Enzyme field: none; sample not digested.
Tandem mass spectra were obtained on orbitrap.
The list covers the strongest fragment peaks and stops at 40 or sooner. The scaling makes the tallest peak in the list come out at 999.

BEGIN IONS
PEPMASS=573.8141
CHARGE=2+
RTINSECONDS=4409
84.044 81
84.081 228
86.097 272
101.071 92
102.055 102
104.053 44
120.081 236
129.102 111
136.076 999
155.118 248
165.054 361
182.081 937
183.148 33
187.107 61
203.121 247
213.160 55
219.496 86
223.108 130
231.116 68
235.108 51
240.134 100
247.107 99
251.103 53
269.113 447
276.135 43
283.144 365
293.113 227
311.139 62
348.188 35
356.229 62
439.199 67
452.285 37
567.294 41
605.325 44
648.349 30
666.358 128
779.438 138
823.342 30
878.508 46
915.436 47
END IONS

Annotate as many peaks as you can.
{"y(1)": 182.081, "y(2)": 269.113, "b(2)": 311.139, "b(3)": 439.199, "b(4)": 567.294, "b(5)": 666.358, "b(6)": 779.438, "b(7)": 878.508, "y(2)-H2O": 251.103, "b(5)-H2O": 648.349, "a(2)": 283.144, "int(VS)": 187.107, "int(VL)": 213.160, "int(FQ)": 276.135, "int(QKV)": 356.229, "Q-NH3 immonium": 84.044, "K-NH3 immonium": 84.081, "L/I immonium": 86.097, "Q immonium": 101.071, "F immonium": 120.081, "Y immonium": 136.076}

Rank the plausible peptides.
YFQKVLVSY (prob. 0.99)